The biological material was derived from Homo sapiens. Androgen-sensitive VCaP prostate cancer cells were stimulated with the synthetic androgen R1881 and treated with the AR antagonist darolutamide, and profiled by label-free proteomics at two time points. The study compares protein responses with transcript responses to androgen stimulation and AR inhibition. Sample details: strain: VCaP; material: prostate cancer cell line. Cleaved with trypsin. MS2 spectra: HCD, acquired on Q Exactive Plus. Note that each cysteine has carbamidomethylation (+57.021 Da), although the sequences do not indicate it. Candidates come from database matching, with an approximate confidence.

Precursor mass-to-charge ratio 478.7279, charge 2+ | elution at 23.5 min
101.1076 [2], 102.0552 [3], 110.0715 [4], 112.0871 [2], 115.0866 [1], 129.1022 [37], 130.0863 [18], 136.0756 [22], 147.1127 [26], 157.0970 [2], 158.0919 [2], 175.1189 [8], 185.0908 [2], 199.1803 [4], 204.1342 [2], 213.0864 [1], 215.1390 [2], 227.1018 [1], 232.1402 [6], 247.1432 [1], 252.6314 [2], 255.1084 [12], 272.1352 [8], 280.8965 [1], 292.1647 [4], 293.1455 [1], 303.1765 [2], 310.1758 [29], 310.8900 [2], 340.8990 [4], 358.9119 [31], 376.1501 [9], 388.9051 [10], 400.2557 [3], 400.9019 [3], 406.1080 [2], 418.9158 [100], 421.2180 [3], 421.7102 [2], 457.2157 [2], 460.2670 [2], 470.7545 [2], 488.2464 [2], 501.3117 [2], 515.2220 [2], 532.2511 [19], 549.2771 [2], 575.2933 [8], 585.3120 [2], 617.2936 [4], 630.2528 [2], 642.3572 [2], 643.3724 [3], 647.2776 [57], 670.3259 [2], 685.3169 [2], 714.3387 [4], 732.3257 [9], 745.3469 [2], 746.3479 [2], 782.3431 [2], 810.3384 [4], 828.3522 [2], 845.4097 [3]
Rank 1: DRPYDYK
ID confidence: 0.99
Modified residues: none; Chemical formula: C43H61N11O14; Precursor mass error: +1.4 ppm; Matched intensity: 51%; Bond coverage: 5 of 6; Source protein: STE20-like serine/threonine-protein kinase (SLK, Q9H2G2); Residues: 209-215; Taxon: Homo sapiens; Observed mass: 955.441 Da
Peaks accounted for: 101.1076: immonium K, 112.0871: immonium R-NH3, 129.1022: y1-H2O, 130.0863: y1-NH3, 136.0756: immonium Y, 147.1127: y1, 255.1084: b2-NH3, 272.1352: b2, 292.1647: y2-H2O, 293.1455: y2-NH3, 310.1758: y2, 376.1501: internal-PYD, 421.2180: y6(2+), 515.2220: b4-NH3, 532.2511: b4, 630.2528: b5-NH3, 647.2776: b5, 685.3169: y5, 782.3431: a6, 810.3384: b6